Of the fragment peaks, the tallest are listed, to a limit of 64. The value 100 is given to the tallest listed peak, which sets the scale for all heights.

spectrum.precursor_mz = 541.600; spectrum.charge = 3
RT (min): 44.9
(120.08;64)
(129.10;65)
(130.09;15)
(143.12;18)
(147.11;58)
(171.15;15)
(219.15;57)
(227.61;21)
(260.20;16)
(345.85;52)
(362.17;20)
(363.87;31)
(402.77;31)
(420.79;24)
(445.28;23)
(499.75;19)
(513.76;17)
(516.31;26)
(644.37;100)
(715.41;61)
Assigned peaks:
120.08,F immonium
129.10,y1-H2O
130.09,y1-NH3
147.11,y1
219.15,a2
260.20,y2
362.17,b3
445.28,y4
516.31,y5
644.37,y7
715.41,y8
Best match: VFDMDSNVAGAAGQIK (prob. 90%)
Theoretical neutral mass: 1621.7770 Da
From protein: Chitin synthase 2 (CHS2, P14180)
Neutral mass: 1621.778 Da
Residues the ladder does not order: V1-D3, M4-V8, G10-A11, G13-Q14

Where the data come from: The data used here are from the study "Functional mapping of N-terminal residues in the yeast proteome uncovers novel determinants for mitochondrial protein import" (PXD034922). Origin (species): Saccharomyces cerevisiae. Recorded for this sample: strain: BY4741; material: cells; genotype: MAK3-protein A tagged; treatment: bait Mak3p (NatC); extract: IgG affinity purification of translating ribosomes (sel-TRAP). The proteins were cleaved with trypsin. Which instrument and fragmentation? Q Exactive and HCD.